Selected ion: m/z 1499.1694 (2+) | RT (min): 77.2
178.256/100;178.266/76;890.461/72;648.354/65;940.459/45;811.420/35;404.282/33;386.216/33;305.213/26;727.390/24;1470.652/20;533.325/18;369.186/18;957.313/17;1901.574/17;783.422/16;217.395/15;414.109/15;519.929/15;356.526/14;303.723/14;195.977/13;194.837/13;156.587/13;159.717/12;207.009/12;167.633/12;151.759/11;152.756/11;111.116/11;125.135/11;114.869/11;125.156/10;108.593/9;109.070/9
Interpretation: [TMTpro]-VEDYEPYPDDGMGYGDYPMLPNR (confidence 90%)
PTMs: a TMTpro tag on the N-terminus; Formula: C127[13C]7H190N28[15N]2O44S2; Theoretical neutral mass: 2996.3169 Da; Precursor error: +2.4 ppm; Matched intensity: 48%; Cleavages seen: 9 of 22; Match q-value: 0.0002; Precursor neutral mass: 2996.324 Da; Order not fixed by the main ion series: P6-D10, G11-D16, P18-L20, P21-R23
Ions assigned: intact tag = 305.213 | y3-NH3 = 369.186 | y3 = 386.216 | b1 = 404.282 | b2 = 533.325 | b3 = 648.354 | y6 = 727.390 | a4 = 783.422 | b4 = 811.420 | y7 = 890.461 | b5 = 940.459 | y13 = 1470.652

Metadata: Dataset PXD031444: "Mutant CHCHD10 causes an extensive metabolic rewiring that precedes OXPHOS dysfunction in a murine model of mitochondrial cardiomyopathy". The sample material stems from Mus musculus. The sample: material: heart. Proteolysis: trypsin. The instrument was Orbitrap Fusion Lumos, and the fragmentation method was HCD.